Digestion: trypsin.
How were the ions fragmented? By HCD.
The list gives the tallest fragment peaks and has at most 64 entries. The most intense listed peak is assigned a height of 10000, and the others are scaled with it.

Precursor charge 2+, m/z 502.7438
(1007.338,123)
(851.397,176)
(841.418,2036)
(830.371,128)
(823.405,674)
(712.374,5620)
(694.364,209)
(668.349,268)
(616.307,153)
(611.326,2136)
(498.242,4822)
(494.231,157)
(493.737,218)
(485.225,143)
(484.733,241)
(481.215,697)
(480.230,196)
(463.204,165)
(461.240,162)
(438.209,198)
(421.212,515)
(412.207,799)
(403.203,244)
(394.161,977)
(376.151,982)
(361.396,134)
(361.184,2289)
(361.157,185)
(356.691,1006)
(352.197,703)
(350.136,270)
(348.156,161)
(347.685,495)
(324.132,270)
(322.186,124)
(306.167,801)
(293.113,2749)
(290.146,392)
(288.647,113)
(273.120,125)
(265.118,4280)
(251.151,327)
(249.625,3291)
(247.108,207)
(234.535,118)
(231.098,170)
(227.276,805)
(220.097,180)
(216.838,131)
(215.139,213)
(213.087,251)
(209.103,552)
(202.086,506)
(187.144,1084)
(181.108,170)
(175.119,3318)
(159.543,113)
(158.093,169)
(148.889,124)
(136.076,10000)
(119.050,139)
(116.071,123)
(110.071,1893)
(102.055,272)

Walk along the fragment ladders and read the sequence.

Precursor record: m/z 502.7438 | charge 2+ | neutral mass 1003.473 Da.

Starting from water plus a proton (19.018), the y series reads from the C-terminus:
y1 175.119: +156.101 = R
y2 290.146: +115.027 = D
y3 361.184: +71.038 = A
y4 498.242: +137.058 = H
y5 611.326: +113.084 = L/I
y6 712.374: +101.048 = T
y7 841.418: +129.044 = E
What is left from the last y ion to MH+: 163.06 = Y

From a start of one proton (1.007), the b ions read from the N-terminal end:
b2 293.113: +292.106 = a gap that fits E + Y (order open)
b3 394.161: +101.048 = T
b? 830.371: +436.210 = a stretch of undetermined residues
Gap from the last b ion to MH+ - H2O: 156.10 = R

The peptide YETLHADR is the match, with a theoretical mass of 1003.472 Da. Telling L from I takes more than these masses.

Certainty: near certain, 99%
Interpreted peaks: [(102.06, "immonium E"), (110.07, "immonium H"), (136.08, "immonium Y"), (158.09, "y1-NH3"), (175.12, "y1"), (181.11, "int. HA-CO"), (187.14, "int. TL-CO"), (209.10, "int. HA"), (213.09, "int. ET-H2O"), (215.14, "int. TL"), (231.10, "int. ET"), (249.63, "y4++"), (251.15, "int. LH"), (265.12, "a2"), (273.12, "y2-NH3"), (290.15, "y2"), (293.11, "b2"), (306.17, "y5++"), (322.19, "int. LHA"), (324.13, "int. HAD"), (347.69, "y6-H2O++"), (352.20, "int. TLH"), (356.69, "y6++"), (361.18, "y3"), (376.15, "b3-H2O"), (394.16, "b3"), (412.21, "y7-H2O++"), (421.21, "y7++"), (480.23, "y4-H2O"), (481.22, "y4-NH3"), (493.74, "p-H2O++"), (494.23, "p-NH3++"), (498.24, "y4"), (611.33, "y5"), (694.36, "y6-H2O"), (712.37, "y6"), (823.41, "y7-H2O"), (830.37, "b7"), (841.42, "y7")]